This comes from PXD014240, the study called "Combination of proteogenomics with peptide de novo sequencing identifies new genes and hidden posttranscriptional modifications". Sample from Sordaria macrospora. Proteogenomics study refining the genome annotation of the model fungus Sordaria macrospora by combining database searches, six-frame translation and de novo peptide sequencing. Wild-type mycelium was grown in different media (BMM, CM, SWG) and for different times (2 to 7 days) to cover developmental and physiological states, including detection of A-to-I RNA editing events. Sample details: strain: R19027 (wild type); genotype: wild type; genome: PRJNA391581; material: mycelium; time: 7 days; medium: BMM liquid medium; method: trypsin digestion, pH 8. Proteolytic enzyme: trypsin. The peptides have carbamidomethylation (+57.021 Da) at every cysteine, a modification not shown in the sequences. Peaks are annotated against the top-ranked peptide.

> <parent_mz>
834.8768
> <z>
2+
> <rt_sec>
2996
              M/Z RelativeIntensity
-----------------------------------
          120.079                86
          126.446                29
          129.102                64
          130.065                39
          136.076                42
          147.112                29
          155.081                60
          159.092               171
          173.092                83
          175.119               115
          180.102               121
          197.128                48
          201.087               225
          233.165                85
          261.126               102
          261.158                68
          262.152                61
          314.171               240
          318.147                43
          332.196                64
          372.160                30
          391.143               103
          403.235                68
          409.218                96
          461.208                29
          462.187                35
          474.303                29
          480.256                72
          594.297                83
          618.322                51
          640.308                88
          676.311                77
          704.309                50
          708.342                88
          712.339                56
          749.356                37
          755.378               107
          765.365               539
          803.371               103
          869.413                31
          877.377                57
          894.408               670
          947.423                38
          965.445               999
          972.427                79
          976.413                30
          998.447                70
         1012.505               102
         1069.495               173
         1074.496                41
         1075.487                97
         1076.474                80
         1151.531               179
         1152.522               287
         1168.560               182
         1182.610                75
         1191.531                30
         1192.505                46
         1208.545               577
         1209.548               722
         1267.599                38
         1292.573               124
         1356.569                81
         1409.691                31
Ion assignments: imm. F = 120.08; imm. W = 159.09; a2 = 173.09; y1 = 175.12; b2 = 201.09; internal LM[+15.9949] = 261.13; y2 = 262.15; b3 = 314.17; internal LM[+15.9949]G = 318.15; internal M[+15.9949]GW = 391.14; y3 = 409.22; b4 = 461.21; y4 = 480.26; y5 = 594.30; b6-CH4SO = 640.31; a6 = 676.31; b6 = 704.31; y6 = 708.34; y7 = 765.37; y8-NH3 = 877.38; y8 = 894.41; y9 = 965.45; y10 = 1151.53; y11 = 1208.55; y11 M+1 = 1209.55
Proposed sequence: AELM[+15.9949]GWAEGNNAFSR - confident, 99%
Modifications: oxidation on M4
Calculated monoisotopic mass: 1667.7362 Da
Bond coverage: 13 of 14
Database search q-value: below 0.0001
Organism: Sordaria macrospora